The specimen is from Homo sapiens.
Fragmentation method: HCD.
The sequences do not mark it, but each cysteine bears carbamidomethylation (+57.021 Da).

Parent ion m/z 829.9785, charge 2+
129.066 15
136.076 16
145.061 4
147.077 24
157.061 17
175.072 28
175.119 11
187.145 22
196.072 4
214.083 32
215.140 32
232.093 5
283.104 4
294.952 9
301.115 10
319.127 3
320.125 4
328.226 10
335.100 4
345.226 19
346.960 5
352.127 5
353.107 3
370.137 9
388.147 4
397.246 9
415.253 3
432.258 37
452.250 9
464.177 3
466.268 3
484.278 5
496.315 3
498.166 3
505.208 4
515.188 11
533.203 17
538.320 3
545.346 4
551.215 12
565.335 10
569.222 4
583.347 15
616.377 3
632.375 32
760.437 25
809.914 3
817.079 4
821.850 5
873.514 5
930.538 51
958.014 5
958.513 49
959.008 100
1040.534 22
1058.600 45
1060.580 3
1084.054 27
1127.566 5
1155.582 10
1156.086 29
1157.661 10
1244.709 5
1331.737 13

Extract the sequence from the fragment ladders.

Since the precursor at m/z 829.9785 has charge 2+, its neutral mass is 1657.942 Da.

Here is the y series, read from the C-terminus and starting from water plus a proton (19.018):
y1 175.119: +156.101 = R
y3 345.226: +170.107 = maybe A + V, or G + L/I; order not shown
y4 432.258: +87.032 = S
y5 545.346: +113.088 = L/I
y6 632.375: +87.029 = S
y7 760.437: +128.062 = Q
y8 873.514: +113.077 = L/I
y9 930.538: +57.024 = G
y10 1058.600: +128.062 = Q
y11 1157.661: +99.061 = V
y12 1244.709: +87.048 = S
y13 1331.737: +87.028 = S
What is left from the last y ion to MH+: 327.21 = residues left unassigned

For the b series, read from the N-terminus and start from a proton (1.007):
b2 215.140: +214.133 = maybe L/I + T; order not shown
b3 328.226: +113.086 = L/I
b4 415.253: +87.027 = S

These steps get as far as [214.133]LSSVQGLQSLS[170.107]R, leaving the gaps open. Leu and Ile weigh the same, so both are written L.

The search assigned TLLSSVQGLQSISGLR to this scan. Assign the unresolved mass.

214.133: TL, 214.132 by calculation
170.107: GL, 170.106 by calculation
The whole peptide comes to 1657.936 Da, against 1657.942 measured.

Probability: 0.99
Labelled peaks:
- y1, 175.119
- a2, 187.145
- b2, 215.140
- b3, 328.226
- y3, 345.226
- b4-H2O, 397.246
- b4, 415.253
- y4, 432.258
- b5-H2O, 484.278
- y5, 545.346
- b6-H2O, 583.347
- y6, 632.375
- y7, 760.437
- y8, 873.514
- y9, 930.538
- y10, 1058.600
- y11, 1157.661
- y12, 1244.709
- y13, 1331.737